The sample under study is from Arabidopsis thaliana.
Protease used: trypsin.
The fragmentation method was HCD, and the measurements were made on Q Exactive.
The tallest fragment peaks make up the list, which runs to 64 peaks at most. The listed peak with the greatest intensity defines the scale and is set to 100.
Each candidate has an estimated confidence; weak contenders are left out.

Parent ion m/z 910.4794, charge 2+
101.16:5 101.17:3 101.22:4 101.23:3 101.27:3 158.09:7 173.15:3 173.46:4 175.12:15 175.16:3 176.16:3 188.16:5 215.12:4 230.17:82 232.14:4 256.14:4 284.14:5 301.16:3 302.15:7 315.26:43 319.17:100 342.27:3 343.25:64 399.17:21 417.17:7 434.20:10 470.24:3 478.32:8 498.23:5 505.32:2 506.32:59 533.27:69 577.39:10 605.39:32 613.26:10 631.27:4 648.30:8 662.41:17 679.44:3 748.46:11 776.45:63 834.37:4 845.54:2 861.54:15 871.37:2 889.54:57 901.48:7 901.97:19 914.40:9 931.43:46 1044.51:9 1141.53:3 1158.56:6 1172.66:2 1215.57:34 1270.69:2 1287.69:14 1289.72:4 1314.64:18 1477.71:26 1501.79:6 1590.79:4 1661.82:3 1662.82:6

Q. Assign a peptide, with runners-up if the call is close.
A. [TMT6plex]-IYVGNLPWDVDSGR (prob. 99%)

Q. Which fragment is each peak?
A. 158.09 y1-NH3, 175.12 y1, 215.12 y2-NH3, 230.17 cleaved tag, 232.14 y2, 256.14 int. PW-CO, 284.14 int. PW, 301.16 y3-H2O, 302.15 y3-NH3, 315.26 a1, 319.17 y3, 343.25 b1, 399.17 int. PWD, 417.17 y4-NH3, 434.20 y4, 478.32 a2, 498.23 int. PWDV, 506.32 b2, 533.27 y5, 577.39 a3, 605.39 b3, 613.26 int. PWDVD, 631.27 y6-NH3, 648.30 y6, 662.41 b4, 748.46 a5, 776.45 b5, 834.37 y7, 861.54 a6, 889.54 b6, 901.48 parent-H2O++, 901.97 parent-NH3++, 914.40 y8-NH3, 931.43 y8, 1044.51 y9, 1141.53 y10-NH3, 1158.56 y10, 1172.66 b8, 1215.57 y11, 1287.69 b9, 1314.64 y12, 1477.71 y13, 1501.79 b11

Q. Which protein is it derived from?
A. RNA-binding protein CP31B, chloroplastic (CP31B, Q9FGS0), residues 209 to 222; it is shared, with other genes numbering 2.

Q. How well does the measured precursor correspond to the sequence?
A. With a calculated m/z of 910.4806, the error comes to -1.4 ppm.